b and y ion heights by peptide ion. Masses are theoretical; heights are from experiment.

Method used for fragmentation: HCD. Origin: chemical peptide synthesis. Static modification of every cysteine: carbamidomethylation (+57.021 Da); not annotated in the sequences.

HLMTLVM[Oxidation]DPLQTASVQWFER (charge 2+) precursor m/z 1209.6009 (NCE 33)
* 175.119:15 (y(1)+)
* 251.150:65 (b(2)+)
* 382.191:10 (b(3)+)
* 451.230:7 (y(3)+)
* 483.238:11 (b(4)+)
* 596.323:14 (b(5)+)
* 637.309:7 (y(4)+)
* 695.391:16 (b(6)+)
* 765.368:11 (y(5)+)
* 842.426:4 (b(7)+)
* 864.436:4 (y(6)+)
* 951.468:7 (y(7)+)
* 957.453:13 (b(8)+)
* 1022.505:10 (y(8)+)
* 1123.553:12 (y(9)+)
* 1251.612:6 (y(10)+)
* 1461.749:100 (y(12)+)
* 1576.775:14 (y(13)+)
* 1723.811:4 (y(14)+)

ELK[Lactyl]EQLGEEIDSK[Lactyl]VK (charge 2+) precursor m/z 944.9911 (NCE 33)
* 147.113:9 (y(1)+)
* 243.134:3 (b(2)+)
* 246.181:7 (y(2)+)
* 443.250:35 (b(3)+)
* 446.297:12 (y(3)+)
* 533.329:27 (y(4)+)
* 572.293:6 (b(4)+)
* 648.356:24 (y(5)+)
* 700.351:5 (b(5)+)
* 761.440:17 (y(6)+)
* 813.435:4 (b(6)+)
* 890.483:16 (y(7)+)
* 1019.526:15 (y(8)+)
* 1076.547:100 (y(9)+)
* 1189.631:47 (y(10)+)
* 1317.690:15 (y(11)+)
* 1446.732:29 (y(12)+)
* 1646.848:4 (y(13)+)

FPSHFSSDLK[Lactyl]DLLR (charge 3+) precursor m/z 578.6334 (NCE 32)
* 175.119:25 (y(1)+)
* 245.128:4 (b(2)+)
* 288.203:18 (y(2)+)
* 308.648:1 (b(5)++)
* 332.160:1 (b(3)+)
* 358.719:10 (y(5)++)
* 395.680:1 (b(7)++)
* 401.287:30 (y(3)+)
* 415.261:12 (y(6)++)
* 453.193:11 (b(8)++)
* 469.219:13 (b(4)+)
* 509.735:1 (b(9)++)
* 516.314:100 (y(4)+)
* 609.793:1 (b(10)++)
* 616.288:3 (b(5)+)
* 667.307:5 (b(11)++)
* 701.870:7 (y(11)++)
* 703.320:3 (b(6)+)
* 716.430:52 (y(5)+)
* 745.386:5 (y(12)++)
* 790.352:2 (b(7)+)
* 793.912:12 (y(13)++)
* 829.514:11 (y(6)+)
* 905.379:27 (b(8)+)
* 944.541:5 (y(7)+)
* 1018.463:10 (b(9)+)
* 1031.573:3 (y(8)+)
* 1118.605:7 (y(9)+)
* 1218.579:1 (b(10)+)
* 1265.674:5 (y(10)+)
* 1333.606:1 (b(11)+)

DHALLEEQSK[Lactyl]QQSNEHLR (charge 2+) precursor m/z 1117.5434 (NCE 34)
* 175.119:11 (y(1)+)
* 253.093:72 (b(2)+)
* 288.203:7 (y(2)+)
* 324.130:100 (b(3)+)
* 425.262:14 (y(3)+)
* 437.214:55 (b(4)+)
* 550.298:17 (b(5)+)
* 554.305:5 (y(4)+)
* 668.347:4 (y(5)+)
* 679.341:10 (b(6)+)
* 755.379:12 (y(6)+)
* 808.384:7 (b(7)+)
* 883.438:9 (y(7)+)
* 936.442:5 (b(8)+)
* 1011.497:12 (y(8)+)
* 1023.474:3 (b(9)+)
* 1211.613:9 (y(9)+)
* 1223.590:2 (b(10)+)
* 1298.645:11 (y(10)+)
* 1426.703:9 (y(11)+)
* 1555.746:12 (y(12)+)
* 1684.789:12 (y(13)+)
* 1797.873:6 (y(14)+)

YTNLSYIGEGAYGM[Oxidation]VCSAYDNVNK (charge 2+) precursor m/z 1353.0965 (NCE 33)
* 147.113:13 (y(1)+)
* 261.156:65 (y(2)+)
* 265.118:29 (b(2)+)
* 360.224:16 (y(3)+)
* 379.161:100 (b(3)+)
* 474.267:63 (y(4)+)
* 492.245:35 (b(4)+)
* 579.277:38 (b(5)+)
* 589.294:59 (y(5)+)
* 742.341:35 (b(6)+)
* 752.357:82 (y(6)+)
* 823.394:51 (y(7)+)
* 855.425:15 (b(7)+)
* 910.427:61 (y(8)+)
* 1169.547:38 (b(11)+)
* 1536.667:21 (b(14)+)
* 1664.704:11 (y(15)+)
* 1850.768:11 (y(17)+)

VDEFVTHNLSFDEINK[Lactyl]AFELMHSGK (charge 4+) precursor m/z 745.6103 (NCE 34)
* 147.113:11 (y(1)+)
* 204.134:13 (y(2)+)
* 215.103:70 (b(2)+)
* 291.166:31 (y(3)+)
* 344.145:21 (b(3)+)
* 428.225:51 (y(4)+)
* 474.734:7 (y(8)++)
* 491.214:12 (b(4)+)
* 559.266:33 (y(5)+)
* 610.311:11 (y(10)++)
* 667.332:14 (y(11)++)
* 672.350:32 (y(6)+)
* 723.874:5 (y(12)++)
* 801.392:44 (y(7)+)
* 828.389:5 (b(7)+)
* 845.909:6 (y(14)++)
* 919.443:5 (y(15)++)
* 942.432:15 (b(8)+)
* 948.461:100 (y(8)+)
* 1016.487:5 (b(17)++)
* 1019.498:99 (y(9)+)
* 1019.501:99 (y(17)++)
* 1055.516:8 (b(9)+)
* 1142.548:4 (b(10)+)
* 1219.614:29 (y(10)+)
* 1318.644:5 (y(22)++)
* 1333.657:43 (y(11)+)
* 1404.643:6 (b(12)+)

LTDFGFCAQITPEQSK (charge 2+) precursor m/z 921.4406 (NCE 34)
* 147.113:19 (y(1)+)
* 215.139:23 (b(2)+)
* 234.145:14 (y(2)+)
* 330.166:18 (b(3)+)
* 362.203:17 (y(3)+)
* 588.299:100 (y(5)+)
* 689.346:45 (y(6)+)
* 802.430:14 (y(7)+)
* 1001.526:15 (y(9)+)
* 1161.557:15 (y(10)+)
* 1365.647:10 (y(12)+)

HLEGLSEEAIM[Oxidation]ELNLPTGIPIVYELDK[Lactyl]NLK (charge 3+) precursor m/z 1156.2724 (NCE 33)
* 147.113:33 (y(1)+)
* 251.150:23 (b(2)+)
* 448.211:10 (b(8)++)
* 483.730:10 (b(9)++)
* 678.311:15 (b(12)++)
* 766.373:10 (b(7)+)
* 848.417:19 (b(15)++)
* 895.416:13 (b(8)+)
* 931.509:14 (y(7)+)
* 966.453:28 (b(9)+)
* 1079.537:54 (b(10)+)
* 1094.573:19 (y(8)+)
* 1193.641:28 (y(9)+)
* 1355.615:15 (b(12)+)
* 1403.778:100 (y(11)+)
* 1468.699:17 (b(13)+)
* 1695.826:21 (b(15)+)
* 1771.984:26 (y(15)+)

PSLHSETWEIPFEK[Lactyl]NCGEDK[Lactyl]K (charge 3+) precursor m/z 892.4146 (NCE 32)
* 147.113:100 (y(1)+)
* 298.176:9 (b(3)+)
* 347.229:67 (y(2)+)
* 404.679:7 (y(6)++)
* 462.256:24 (y(3)+)
* 469.722:34 (b(8)++)
* 522.267:15 (b(5)+)
* 534.243:37 (b(9)++)
* 648.320:53 (y(5)+)
* 651.310:22 (b(6)+)
* 699.814:14 (y(10)++)
* 752.357:74 (b(7)+)
* 938.437:30 (b(8)+)
* 1042.973:23 (b(17)++)
* 1067.479:93 (b(9)+)
* 1122.510:64 (y(8)+)
* 1180.563:27 (b(10)+)
* 1265.066:7 (b(20)++)